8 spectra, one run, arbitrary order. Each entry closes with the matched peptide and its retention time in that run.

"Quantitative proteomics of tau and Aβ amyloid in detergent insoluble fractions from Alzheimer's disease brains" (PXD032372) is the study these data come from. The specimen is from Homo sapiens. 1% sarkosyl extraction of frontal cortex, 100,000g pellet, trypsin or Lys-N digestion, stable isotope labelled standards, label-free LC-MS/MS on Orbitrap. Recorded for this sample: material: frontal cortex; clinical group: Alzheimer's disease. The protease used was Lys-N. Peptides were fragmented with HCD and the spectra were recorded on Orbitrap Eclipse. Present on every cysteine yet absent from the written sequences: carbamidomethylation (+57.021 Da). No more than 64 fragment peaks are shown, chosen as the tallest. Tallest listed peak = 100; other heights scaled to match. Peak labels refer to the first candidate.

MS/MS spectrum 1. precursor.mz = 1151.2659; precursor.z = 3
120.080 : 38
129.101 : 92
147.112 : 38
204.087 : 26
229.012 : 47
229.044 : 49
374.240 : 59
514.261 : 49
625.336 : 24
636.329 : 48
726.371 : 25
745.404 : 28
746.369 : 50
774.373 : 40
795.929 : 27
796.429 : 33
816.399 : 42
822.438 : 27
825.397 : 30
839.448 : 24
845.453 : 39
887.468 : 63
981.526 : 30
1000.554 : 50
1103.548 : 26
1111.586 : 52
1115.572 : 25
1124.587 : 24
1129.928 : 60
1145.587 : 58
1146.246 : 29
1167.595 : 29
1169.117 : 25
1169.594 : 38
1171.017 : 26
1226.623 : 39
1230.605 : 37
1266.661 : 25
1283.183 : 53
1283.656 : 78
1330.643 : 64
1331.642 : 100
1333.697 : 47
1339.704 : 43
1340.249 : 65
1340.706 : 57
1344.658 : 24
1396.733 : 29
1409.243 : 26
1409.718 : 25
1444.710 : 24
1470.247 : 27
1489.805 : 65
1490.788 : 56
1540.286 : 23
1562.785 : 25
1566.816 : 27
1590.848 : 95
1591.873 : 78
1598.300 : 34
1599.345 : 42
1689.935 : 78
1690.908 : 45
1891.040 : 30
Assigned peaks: y1 +K (147.112); y3 +NL (374.240); y5 +FD (636.329); y11 (1333.697); y13 +GV (1489.805); y13^2 (745.404); y14 +T (1590.848); y14^2 (795.929); y15 +V (1689.935); y15^2 (845.453); y20^2 (1111.586); y21^2 +D (1169.117); y22^2 +D (1226.623); y23^2 +L (1283.183); y24^2 +L (1339.704); y28^2 (1562.785); y29^2 +A (1598.300); b5 (514.261); b7 +M[Oxidation]I (774.373); b8 +L (887.468); b9 +L (1000.554); b10 +D (1115.572); b11 +D (1230.605); b12 +N (1344.658); b13^2 +F (746.369); b15^2 +AS (825.397); y1-18 (129.101); b2-18^2 (120.080); b15-18^2 (816.399); parent-64^3 (1129.928); parent-17^3 (1145.587); y14^2 13C (796.429)
Sequences that fit: {"KQAADM[Oxidation]ILLDDNFASIVTGVEEGRLIFDNLK": "very strong, 99%"}
RT (min): 106.7

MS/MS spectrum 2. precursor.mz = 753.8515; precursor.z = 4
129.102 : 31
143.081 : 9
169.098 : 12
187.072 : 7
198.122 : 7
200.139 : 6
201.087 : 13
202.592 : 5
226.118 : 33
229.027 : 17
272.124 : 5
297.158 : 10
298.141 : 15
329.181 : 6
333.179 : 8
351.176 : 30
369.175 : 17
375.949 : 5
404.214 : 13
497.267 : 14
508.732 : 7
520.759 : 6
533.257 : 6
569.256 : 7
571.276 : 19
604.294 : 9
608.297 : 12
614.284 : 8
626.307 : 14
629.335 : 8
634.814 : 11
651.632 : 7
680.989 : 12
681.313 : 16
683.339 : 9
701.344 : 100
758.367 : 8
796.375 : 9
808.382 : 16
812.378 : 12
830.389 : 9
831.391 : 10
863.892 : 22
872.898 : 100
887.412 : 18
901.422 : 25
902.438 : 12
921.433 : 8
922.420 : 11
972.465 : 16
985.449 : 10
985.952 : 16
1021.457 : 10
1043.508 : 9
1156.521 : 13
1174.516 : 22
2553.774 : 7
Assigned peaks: y3 +KEG (333.179); y4 +A (404.214); y5 +E (533.257); y6 +A (604.294); y7 +P (701.344); y7^2 (351.176); y8 +E (830.389); y9 +A (901.422); y10 +A (972.465); y11 +A (1043.508); y13^2 +PQ (634.814); b2 +KA (200.139); b3 +E (329.181); b7 (629.335); b8 +E (758.367); b9 +E (887.412); b10^2 +E (508.732); b12 +GT (1174.516); b16^2 (808.382); b17^2 +E (872.898); b18^2 +P (921.433); b19^2 +Q (985.449); b20^3 +A (680.989); b23^2 +AAE (1156.521); y2-18 (187.072); y7-18 (683.339); y8-18 (812.378); y13-17^2 (626.307); b4-17 (369.175); b17-18^2 (863.892); int. AA (143.081); int. PA (169.098); int. PQ-28 (198.122); int. AE (201.087); int. PQ (226.118); int. AAE (272.124); int. PQA (297.158); int. AEP (298.141); int. PKESE (571.276); b19^2 13C (985.952)
Sequences that fit: {"KAEGAATEEEGTPKESEPQAAAEPAEAKEG": "very strong, 99%"}
RT (min): 32.1

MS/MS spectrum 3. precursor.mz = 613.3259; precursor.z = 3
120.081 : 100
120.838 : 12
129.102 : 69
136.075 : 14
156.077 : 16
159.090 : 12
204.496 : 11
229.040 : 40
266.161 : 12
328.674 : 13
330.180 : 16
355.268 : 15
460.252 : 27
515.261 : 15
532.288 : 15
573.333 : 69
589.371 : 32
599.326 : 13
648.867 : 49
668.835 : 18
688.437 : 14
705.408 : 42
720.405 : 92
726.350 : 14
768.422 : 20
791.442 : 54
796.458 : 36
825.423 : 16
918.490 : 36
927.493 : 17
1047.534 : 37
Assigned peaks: y4 (460.252); y5 +I (573.333); y6 +F (720.405); y7 +A (791.442); b3 +KLL (355.268); b5 +SF (589.371); b6 +V (688.437); b8 +DD (918.490); b9 +E (1047.534); b14^2 (825.423); b9-18^2 (515.261); int. FIRD (532.288); F immonium (120.081)
Sequences that fit: {"KLLSFVDDEAFIRDVA": "very strong, 99%"}
RT (min): 96.2

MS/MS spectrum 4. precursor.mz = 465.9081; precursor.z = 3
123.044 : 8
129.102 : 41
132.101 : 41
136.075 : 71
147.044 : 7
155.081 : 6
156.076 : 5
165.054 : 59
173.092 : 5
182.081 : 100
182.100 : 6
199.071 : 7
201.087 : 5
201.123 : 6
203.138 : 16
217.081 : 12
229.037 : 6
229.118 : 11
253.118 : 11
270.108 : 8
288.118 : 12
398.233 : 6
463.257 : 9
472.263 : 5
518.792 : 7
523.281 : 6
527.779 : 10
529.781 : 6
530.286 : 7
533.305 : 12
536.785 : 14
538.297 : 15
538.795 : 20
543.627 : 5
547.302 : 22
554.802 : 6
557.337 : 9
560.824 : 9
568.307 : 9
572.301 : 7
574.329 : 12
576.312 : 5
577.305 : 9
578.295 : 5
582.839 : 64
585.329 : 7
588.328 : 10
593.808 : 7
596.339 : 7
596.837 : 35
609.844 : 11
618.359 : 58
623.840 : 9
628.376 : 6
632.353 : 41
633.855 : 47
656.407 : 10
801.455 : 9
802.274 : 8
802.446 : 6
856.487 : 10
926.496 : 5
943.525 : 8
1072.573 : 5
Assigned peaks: y1 +Y (182.081); y2 +A (253.118); b2^2 +KK (129.102); b5 +NSV (557.337); b6 +V (656.407); b8 +EA (856.487); b9 +S (943.525); b9^2 (472.263); b10^2 +E (536.785); b11^2 +A (572.301); b9-17 (926.496); b9-18^2 (463.257); b10-18^2 (527.779); int. EAS-18 (270.108); int. EAS (288.118); Y immonium (136.075)
Sequences that fit: {"KKNSVVEASEAAY": "very strong, 99%"}
RT (min): 29.9

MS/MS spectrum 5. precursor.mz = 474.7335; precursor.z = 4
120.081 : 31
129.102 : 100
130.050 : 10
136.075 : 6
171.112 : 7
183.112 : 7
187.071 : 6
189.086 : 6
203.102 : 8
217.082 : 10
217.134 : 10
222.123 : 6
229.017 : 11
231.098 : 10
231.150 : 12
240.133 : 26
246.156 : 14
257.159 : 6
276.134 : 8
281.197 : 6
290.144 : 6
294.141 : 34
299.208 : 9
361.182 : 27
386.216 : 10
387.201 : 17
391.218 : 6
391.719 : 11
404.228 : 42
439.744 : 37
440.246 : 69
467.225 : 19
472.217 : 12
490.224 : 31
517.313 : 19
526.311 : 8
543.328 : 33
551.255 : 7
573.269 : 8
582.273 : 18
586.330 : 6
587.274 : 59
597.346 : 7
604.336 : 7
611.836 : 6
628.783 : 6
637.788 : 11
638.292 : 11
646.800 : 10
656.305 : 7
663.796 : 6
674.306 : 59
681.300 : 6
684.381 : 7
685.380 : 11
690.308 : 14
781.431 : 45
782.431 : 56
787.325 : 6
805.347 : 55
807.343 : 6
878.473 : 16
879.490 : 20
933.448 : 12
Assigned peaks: y2 +RA (246.156); y3 +D (361.182); y4 +E (490.224); y5 +P (587.274); y5^2 (294.141); y6 +S (674.306); y7 +M (805.347); y8 +K (933.448); y8^2 (467.225); y10^2 +TE (582.273); y11^2 +E (646.800); y12^2 +S (690.308); b2 +KQ (257.159); b3 +F (404.228); b4 +L (517.313); b5 +S (604.336); y4-18 (472.217); y6-18 (656.305); y7-18 (787.325); y10-18^2 (573.269); y11-18^2 (637.788); y12-18^2 (681.300); b2-17 (240.133); b2-18^2 (120.081); b3-18 (386.216); b3-17 (387.201); b5-18 (586.330); int. SE-28 (189.086); int. ET-28 (203.102); int. SE (217.082); int. ET (231.098); int. QF (276.134); y11-18^2 13C (638.292)
Sequences that fit: {"KQFLSETEKMSPEDRA": "very strong, 99%"}
Looks chimeric with: KAVPFPPSHRLTA, charge 3, m/z 474.27; its peaks: b3 (299.208); b5 (543.328); y5 (597.346); y6 (684.381); y7 (781.431)
RT (min): 38.1

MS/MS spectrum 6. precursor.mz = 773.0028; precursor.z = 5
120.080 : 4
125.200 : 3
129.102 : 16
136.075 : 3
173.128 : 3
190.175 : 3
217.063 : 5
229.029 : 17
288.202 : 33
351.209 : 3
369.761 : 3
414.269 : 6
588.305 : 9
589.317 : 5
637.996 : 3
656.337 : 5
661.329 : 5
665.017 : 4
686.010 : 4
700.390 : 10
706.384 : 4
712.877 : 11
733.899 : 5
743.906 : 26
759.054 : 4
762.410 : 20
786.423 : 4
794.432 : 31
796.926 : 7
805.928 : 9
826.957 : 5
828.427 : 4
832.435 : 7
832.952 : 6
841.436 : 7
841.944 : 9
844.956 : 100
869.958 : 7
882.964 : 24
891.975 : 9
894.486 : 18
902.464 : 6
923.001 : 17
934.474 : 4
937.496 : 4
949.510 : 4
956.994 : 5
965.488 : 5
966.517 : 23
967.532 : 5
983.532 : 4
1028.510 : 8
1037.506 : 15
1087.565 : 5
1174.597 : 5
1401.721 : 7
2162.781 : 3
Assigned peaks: y2 +LR (288.202); y5 +NAD (588.305); y9 (983.532); y12^2 +LRF (700.390); y13^2 +S (743.906); y14^2 +T (794.432); y15^2 +T (844.956); y16^2 +V (894.486); y17^2 +G (923.001); y18^2 +S (966.517); y26^3 (934.474); b4 (414.269); b11 (1174.597); b12^2 +H (656.337); b13^2 +L (712.877); b14^2 +V (762.410); b15^2 +S (805.928); b16^2 +A (841.436); b17^2 +T (891.975); b18^2 +M[Oxidation] (965.488); b20^2 +SG (1037.506); b15-18^2 (796.926); b16-18^2 (832.435); b17-18^2 (882.964); b20-18^2 (1028.510); F immonium (120.080); Y immonium (136.075); b16^2 13C (841.944)
Sequences that fit: {"KLATPTYGDLNHLVSATM[Oxidation]SGVTTSLRFPGQLNADLR": "very strong, 99%"}
RT (min): 96.7

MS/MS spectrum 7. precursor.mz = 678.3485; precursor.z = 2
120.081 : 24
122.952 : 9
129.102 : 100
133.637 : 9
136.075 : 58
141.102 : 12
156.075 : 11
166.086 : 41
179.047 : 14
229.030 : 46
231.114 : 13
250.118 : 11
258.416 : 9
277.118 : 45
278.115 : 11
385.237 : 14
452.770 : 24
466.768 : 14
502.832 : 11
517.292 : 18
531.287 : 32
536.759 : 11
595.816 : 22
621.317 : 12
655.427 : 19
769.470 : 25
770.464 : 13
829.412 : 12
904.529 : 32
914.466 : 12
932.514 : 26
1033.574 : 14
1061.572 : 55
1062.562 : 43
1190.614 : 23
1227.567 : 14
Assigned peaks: y1 +F (166.086); b6 (655.427); b7 +N (769.470); b7^2 (385.237); b8 +Y (932.514); b8^2 (466.768); b9 +E (1061.572); b9^2 (531.287); b10 +E (1190.614); b10^2 (595.816); y2-18 (277.118); a8 (904.529); a9 (1033.574); int. NY-28 (250.118); int. NY (278.115); F immonium (120.081); Y immonium (136.075)
Sequences that fit: {"KSARVINYEEF": "very strong, 99%"}
RT (min): 47.0

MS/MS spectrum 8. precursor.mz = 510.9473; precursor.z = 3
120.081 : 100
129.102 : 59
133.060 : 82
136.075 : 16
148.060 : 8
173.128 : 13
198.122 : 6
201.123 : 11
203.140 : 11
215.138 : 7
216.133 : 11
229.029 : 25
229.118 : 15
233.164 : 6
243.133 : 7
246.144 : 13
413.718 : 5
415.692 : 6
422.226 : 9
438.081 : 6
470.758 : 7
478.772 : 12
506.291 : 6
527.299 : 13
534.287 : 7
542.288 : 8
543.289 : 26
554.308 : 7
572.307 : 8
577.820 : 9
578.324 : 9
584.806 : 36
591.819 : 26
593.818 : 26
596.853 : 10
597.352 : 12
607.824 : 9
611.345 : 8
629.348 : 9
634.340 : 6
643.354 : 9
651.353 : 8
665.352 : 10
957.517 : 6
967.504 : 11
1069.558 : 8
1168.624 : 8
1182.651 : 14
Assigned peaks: y1 +N (133.060); y2 +L (246.144); b7^2 (422.226); b8^2 +L (478.772); b9^2 +E (543.289); b10^2 +T (593.818); b11^2 +V (643.354); y2-17 (229.118); b7-17^2 (413.718); b9-18^2 (534.287); b10-18 (1168.624); b10-18^2 (584.806); b11-18^2 (634.340)
Sequences that fit: {"KGRLVECLETVLN": "very strong, 99%"}
RT (min): 72.2